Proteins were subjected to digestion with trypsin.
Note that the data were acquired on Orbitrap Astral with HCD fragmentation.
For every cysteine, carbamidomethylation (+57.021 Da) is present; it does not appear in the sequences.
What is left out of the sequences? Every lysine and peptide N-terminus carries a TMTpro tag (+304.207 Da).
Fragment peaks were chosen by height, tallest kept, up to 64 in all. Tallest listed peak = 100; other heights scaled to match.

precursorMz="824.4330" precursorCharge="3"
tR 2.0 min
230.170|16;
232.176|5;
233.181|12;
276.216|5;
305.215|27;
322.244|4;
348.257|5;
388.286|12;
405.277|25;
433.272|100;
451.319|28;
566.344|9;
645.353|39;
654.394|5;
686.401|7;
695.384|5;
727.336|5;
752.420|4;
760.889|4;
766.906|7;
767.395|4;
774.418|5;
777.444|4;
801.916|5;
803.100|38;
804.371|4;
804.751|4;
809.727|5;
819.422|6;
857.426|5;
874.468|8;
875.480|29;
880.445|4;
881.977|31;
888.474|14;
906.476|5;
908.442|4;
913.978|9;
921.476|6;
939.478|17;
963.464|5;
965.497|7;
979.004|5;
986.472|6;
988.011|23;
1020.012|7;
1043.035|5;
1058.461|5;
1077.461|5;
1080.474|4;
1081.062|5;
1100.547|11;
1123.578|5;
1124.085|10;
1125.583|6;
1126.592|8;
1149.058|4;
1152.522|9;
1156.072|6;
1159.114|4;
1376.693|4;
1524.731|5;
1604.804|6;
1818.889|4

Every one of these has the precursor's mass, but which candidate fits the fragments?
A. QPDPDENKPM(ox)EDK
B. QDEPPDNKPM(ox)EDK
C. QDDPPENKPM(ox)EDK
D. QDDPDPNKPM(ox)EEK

Answer: A

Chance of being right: 99%
Assignments: y1 451.319; y2 566.344; y3 695.384; y5 939.478; y6++ 686.401; y10++ 913.978; y12++ 1020.012; b1 433.272; b3 645.353; b5 857.426; b6 986.472; b8++ 766.906; y5-CH4SO 875.480; y5-H2O 921.476; y6-CH4SO++ 654.394; y10-CH4SO++ 881.977; y12-CH4SO++ 988.011; b10-NH3++ 880.445; a1 405.277; prec-CH4SO+++ 803.100; PDENK internal 888.474; intact tag 305.215